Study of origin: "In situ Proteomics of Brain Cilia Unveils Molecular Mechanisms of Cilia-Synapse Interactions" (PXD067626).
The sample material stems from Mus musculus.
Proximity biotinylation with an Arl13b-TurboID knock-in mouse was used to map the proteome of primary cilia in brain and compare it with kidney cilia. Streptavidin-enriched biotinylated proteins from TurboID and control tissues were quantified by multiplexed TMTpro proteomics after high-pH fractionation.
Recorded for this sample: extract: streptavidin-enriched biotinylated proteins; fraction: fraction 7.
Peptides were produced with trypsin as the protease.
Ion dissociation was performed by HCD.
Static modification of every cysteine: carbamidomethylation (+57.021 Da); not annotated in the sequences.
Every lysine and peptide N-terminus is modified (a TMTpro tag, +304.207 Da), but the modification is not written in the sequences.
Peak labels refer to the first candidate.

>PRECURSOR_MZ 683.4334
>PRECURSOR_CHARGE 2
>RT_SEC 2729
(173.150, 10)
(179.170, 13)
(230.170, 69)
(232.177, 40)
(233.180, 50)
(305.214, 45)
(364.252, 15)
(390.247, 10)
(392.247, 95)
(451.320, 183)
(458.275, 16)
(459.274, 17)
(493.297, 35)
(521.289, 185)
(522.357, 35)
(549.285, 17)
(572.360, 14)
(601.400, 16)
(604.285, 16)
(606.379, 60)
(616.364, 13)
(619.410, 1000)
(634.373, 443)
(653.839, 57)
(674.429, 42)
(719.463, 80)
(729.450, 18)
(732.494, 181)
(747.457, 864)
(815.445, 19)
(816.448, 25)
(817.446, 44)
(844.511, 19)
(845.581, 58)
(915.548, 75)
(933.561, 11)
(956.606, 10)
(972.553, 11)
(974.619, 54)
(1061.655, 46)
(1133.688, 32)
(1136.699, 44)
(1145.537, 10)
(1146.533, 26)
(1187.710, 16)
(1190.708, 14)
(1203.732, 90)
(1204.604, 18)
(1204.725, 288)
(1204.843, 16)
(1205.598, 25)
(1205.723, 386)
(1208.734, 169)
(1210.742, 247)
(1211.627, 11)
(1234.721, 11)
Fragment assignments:
y(1) +K 451.320
y(2) +A 522.357
y(3) +P 619.410
y(4) +L 732.494
y(5) +L 845.581
y(6) +E 974.619
b(1) +S 392.247
b(2) +E 521.289
b(3) +L 634.373
b(4) +L 747.457
b(5) +P 844.511
b(6) +A 915.548
y(3)-H2O 601.400
y(6)-H2O 956.606
b(3)-H2O 616.364
b(4)-H2O 729.450
a(1) 364.252
a(2) 493.297
a(3) 606.379
a(4) 719.463
p-H2O++ 674.429
tag ion 305.214
Hits: {"SELLPAK": 0.50, "SEILPAK": 0.50}
I/L variants: identical fragment masses.
Measured neutral mass: 1364.852 Da